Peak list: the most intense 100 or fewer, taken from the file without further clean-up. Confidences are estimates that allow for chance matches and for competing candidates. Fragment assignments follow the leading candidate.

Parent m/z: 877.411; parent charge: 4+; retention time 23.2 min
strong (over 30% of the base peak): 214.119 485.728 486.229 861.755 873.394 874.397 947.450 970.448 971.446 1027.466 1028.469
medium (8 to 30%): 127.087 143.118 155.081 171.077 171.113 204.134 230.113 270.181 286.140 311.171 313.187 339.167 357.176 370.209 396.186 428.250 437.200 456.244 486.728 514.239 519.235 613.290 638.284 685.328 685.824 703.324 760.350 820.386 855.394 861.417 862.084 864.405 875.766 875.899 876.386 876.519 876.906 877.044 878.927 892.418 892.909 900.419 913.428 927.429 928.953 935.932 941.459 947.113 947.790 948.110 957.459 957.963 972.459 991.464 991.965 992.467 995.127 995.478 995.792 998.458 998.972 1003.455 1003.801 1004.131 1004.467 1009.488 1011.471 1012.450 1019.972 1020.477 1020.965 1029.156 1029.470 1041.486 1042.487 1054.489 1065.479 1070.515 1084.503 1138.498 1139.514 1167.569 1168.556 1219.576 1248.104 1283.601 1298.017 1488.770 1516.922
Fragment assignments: 204.134: y2, 519.235: y5, 703.324: y7, 760.350: y8, 873.394: y9, 437.200: y9++, 1283.601: y14, 685.328: y7-H2O, 855.394: y9-H2O, 1168.556: b13-H2O, 991.464: b21-NH3++, 1019.972: b22-NH3++, 874.397: y9 M+1, 991.965: b21-NH3++ M+1, 992.467: b21-NH3++ M+2, 1020.477: b22-NH3++ M+1
Proposed sequence: GQAGEP(ox)GIAGFKGDQGPKGETGPAGPQGAP(ox)GP(ox)AGEEGK
Match probability: 15%
Runners-up: GQAGEPGIAGFKGDQGPKGETGP(ox)AGPQGAP(ox)GP(ox)AGEEGK, 15%; GQAGEPGIAGFKGDQGPKGETGPAGP(ox)QGAP(ox)GP(ox)AGEEGK, 5%; something unlisted, 65%

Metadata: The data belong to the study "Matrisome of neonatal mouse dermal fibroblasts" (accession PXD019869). The biological material was derived from Mus musculus. Proteolytic enzyme: trypsin. The instrument was LTQ Orbitrap Velos.